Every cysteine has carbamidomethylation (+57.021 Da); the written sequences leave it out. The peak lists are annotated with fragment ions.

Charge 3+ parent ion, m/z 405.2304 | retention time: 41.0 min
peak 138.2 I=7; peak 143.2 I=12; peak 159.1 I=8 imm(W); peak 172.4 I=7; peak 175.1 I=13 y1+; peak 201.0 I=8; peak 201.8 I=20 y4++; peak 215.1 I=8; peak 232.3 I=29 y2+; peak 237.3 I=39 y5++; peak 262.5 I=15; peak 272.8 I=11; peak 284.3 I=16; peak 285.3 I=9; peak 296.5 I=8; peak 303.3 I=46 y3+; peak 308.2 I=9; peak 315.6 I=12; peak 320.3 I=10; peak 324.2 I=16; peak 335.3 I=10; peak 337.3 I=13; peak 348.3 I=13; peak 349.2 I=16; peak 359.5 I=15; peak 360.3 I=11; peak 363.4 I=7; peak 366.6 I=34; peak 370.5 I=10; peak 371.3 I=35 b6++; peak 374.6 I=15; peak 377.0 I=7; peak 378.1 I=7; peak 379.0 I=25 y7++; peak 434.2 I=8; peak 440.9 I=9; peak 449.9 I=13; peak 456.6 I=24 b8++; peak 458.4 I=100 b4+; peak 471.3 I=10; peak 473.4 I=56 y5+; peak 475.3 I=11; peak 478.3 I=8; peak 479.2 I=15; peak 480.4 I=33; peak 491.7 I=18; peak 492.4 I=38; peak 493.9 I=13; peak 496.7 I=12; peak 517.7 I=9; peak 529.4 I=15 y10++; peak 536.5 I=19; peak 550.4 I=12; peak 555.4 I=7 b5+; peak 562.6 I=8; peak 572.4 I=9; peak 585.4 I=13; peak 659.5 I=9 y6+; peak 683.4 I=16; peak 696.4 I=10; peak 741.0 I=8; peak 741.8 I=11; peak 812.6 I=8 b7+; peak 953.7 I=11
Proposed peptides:
- RTSLPWAVAGR [0.99]
Precursor error: -2.8 ppm | Explained intensity: 41% | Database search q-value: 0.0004

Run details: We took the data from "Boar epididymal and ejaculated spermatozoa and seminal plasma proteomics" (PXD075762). The material is from Sus scrofa domesticus. Experimental condition: strain: Pietrain; material: epididymal spermatozoa; health: mature fertile; fraction: gel band 19; extract: SDS extraction, SDS-PAGE in-gel tryptic digest. The digesting enzyme was trypsin. Mass spectrometer: LTQ Orbitrap Velos. Fragmentation method: CID. Fragment tolerance: 0.5 m/z.